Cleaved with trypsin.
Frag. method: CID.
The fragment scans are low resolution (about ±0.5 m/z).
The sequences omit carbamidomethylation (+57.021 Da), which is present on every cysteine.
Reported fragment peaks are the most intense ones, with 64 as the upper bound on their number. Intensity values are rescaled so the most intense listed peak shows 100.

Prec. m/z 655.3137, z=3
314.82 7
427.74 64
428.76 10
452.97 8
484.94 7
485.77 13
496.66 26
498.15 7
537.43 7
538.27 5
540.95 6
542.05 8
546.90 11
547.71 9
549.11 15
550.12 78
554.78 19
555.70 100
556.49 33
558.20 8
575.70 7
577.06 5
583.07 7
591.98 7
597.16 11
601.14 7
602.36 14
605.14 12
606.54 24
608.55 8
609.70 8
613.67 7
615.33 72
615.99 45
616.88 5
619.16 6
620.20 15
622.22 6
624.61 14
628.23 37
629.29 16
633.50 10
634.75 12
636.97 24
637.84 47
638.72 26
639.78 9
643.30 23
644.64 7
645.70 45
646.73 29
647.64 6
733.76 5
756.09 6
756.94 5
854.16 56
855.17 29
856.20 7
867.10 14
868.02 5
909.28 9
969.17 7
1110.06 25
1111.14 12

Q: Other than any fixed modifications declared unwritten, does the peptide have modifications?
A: No modification to report.

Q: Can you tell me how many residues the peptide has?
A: It contains 18 residues.

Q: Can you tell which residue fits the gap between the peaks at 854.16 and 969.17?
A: The residue matching the gap of 115.01 is aspartate (D), residue mass 115.03.

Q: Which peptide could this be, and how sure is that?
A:
* ISHDPSTEQDPEPVDAVK - 99%

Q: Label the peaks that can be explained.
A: y6 at 628.23, y8 +PE at 854.16, y8++ at 427.74, y9 +D at 969.17, y9++ at 484.94, y10++ +Q at 549.11, y11++ +E at 613.67, y14++ +PST at 756.09, b4 at 452.97, b5 +P at 550.12, b6 +S at 636.97, b8 +TE at 867.10, b9++ +Q at 498.15, b10 +D at 1110.06, b10++ at 555.70, b17++ at 909.28, b6-H2O at 619.16, y6 isotope at 629.29, y8 isotope at 855.17, b8 isotope at 868.02, b10 isotope at 1111.14

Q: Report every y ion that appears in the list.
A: y6, y8, y9, y10, y11 and y14.

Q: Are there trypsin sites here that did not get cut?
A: No site was missed.

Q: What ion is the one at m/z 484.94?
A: That peak, m/z 484.94, is y9++: the last 9 residues (DPEPVDAVK), charge 2+.